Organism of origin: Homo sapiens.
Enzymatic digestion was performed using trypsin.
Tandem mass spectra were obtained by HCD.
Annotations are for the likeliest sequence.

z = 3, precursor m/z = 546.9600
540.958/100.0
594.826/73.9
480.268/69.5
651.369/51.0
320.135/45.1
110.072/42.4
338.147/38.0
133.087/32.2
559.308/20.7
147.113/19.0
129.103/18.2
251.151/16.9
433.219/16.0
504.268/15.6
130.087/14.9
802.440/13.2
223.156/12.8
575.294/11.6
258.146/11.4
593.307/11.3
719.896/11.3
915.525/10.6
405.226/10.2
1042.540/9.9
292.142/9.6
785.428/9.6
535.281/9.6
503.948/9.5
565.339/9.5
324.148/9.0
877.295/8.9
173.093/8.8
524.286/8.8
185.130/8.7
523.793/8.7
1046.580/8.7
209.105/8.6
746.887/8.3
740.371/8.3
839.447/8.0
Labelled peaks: y_1 147.113, y_6 802.440, y_7 915.525, y_8 1046.580, y_8²⁺ 523.793, y_9²⁺ 559.308, y_10²⁺ 594.826, y_11²⁺ 651.369, y_12²⁺ 719.896, y_12³⁺ 480.268, y_13³⁺ 503.948, b_3 338.147, b_6 593.307, b_13²⁺ 746.887, y_1-H2O 129.103, y_1-NH3 130.087, y_2-H2O 258.146, b_3-H2O 320.135, b_4-H2O 433.219, b_6-H2O 575.294, a_2 173.093, prec-H2O³⁺ 540.958, internal LA 185.130, internal AH 209.105, internal HL-CO 223.156, internal HL 251.151, immonium H 110.072
Matches:
1) EAHLAAMLERLQEK (confidence 99%)
Modifications: none
Theoretical neutral mass: 1637.8559 Da
Intensity explained: 82%
Cleavages seen: 9 of 13
Taxon: Homo sapiens
Observed mass: 1637.858 Da